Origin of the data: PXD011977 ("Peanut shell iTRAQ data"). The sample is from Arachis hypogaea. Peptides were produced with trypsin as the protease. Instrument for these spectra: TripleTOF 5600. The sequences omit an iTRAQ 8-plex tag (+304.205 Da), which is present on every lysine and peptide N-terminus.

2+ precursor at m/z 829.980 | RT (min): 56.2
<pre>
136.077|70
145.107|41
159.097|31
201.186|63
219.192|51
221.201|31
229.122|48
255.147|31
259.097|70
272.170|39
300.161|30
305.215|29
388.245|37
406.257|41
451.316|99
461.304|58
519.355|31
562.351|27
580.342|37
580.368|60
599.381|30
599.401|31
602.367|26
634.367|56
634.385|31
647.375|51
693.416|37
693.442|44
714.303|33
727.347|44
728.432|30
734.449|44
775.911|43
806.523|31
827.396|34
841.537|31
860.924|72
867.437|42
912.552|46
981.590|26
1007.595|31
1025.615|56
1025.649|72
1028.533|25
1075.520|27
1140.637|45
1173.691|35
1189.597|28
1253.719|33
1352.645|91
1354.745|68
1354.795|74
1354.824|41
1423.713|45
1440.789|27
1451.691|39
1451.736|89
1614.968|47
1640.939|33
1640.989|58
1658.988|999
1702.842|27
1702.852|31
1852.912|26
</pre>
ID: TIDIALELITPR
Probability correct: 90%
PTMs: only the fixed ones
Elemental formula: C68[13C]7H131N18[15N]O22
Calculated mass: 1657.9921 Da
Matched intensity: 39%
Bond coverage: 8 of 11
Measured neutral mass: 1657.945 Da
Order taken from the database: A5-L6, I9-T10, P11-R12
Peak annotations:
1658.99 → p
1025.65 → y9
634.37 → b3
912.55 → y8
1140.64 → y10
406.26 → b1
272.17 → y2
1173.69 → b8
1253.72 → y11
255.15 → y2-NH3
728.43 → y6
599.38 → y5